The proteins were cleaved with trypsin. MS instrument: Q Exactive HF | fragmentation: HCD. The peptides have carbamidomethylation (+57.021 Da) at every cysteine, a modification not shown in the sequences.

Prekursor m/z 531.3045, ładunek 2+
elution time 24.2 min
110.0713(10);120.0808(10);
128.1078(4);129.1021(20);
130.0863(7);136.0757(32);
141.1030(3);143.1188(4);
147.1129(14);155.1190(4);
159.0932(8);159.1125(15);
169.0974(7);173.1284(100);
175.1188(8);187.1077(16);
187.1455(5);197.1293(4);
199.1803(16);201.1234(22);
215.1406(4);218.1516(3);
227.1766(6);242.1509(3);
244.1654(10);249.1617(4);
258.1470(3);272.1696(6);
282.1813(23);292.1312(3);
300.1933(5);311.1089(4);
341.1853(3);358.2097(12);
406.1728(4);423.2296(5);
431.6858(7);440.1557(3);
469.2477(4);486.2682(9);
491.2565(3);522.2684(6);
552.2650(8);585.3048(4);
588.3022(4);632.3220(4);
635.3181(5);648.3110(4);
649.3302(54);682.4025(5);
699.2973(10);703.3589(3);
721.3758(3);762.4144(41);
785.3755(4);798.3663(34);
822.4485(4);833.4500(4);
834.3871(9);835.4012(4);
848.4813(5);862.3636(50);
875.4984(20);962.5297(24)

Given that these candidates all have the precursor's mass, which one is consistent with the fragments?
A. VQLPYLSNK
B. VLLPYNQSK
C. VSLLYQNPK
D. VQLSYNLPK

It is C, VSLLYQNPK.

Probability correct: 99%
Ion assignments:
y1 147.1129
y2 244.1654
y3 358.2097
y4 486.2682
y5 649.3302
y6 762.4144
y7 875.4984
y8 962.5297
b2 187.1077
b3 300.1933
y1-H2O 129.1021
y1-NH3 130.0863
y3-NH3 341.1853
b2-H2O 169.0974
b3-H2O 282.1813
a2 159.1125
int. YQN 406.1728
Imm-Y 136.0757